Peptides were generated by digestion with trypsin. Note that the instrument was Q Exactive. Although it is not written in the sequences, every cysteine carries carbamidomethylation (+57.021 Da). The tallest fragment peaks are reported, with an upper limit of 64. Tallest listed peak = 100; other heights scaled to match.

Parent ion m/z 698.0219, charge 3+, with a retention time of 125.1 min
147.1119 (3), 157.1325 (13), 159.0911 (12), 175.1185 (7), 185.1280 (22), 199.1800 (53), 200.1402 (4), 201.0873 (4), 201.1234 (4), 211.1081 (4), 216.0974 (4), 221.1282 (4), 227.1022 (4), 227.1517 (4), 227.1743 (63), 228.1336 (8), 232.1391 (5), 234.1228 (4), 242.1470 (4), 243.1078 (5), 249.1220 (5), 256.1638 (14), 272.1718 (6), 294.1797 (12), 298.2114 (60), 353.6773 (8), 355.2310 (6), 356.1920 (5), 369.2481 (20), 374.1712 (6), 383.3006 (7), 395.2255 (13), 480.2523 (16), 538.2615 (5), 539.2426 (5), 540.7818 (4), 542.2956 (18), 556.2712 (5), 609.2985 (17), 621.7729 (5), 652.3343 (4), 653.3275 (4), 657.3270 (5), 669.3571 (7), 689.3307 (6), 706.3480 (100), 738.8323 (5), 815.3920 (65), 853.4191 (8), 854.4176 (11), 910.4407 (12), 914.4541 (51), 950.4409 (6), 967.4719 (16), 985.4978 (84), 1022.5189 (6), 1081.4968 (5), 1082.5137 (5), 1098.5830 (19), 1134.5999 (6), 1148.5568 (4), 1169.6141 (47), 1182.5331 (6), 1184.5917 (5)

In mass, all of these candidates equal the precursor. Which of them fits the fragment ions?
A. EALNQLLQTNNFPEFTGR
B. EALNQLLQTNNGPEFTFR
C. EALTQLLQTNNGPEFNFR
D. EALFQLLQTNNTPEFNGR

Final answer: A, EALNQLLQTNNFPEFTGR. Matched fragment ions of the b and y series: 13 for A, 8 for B, 2 for C and 3 for D.

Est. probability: 99%
Peak annotations:
y6	706.35
y5	609.30
y8	967.47
y4	480.25
y6++	353.68
y7	853.42
y1	175.12
b6	669.36
y6-NH3	689.33
int FPE	374.17
y8-NH3	950.44
y10	1182.53
int QLL	355.23
b5-H2O	538.26
b5	556.27
int LNQ	356.19
y2	232.14
b5-NH3	539.24
y9	1081.50
b6-NH3	652.33
b2	201.09
Likely co-fragmented peptide: LLAIAVGTDFTFK, charge 2, m/z 698.40; its peaks: y1 147.11, b2 227.17, y2 294.18, b3 298.21, y3 395.23, y4 542.30, y5 657.33, y7 815.39, y8 914.45, y9 985.50, y10 1098.58, y11 1169.61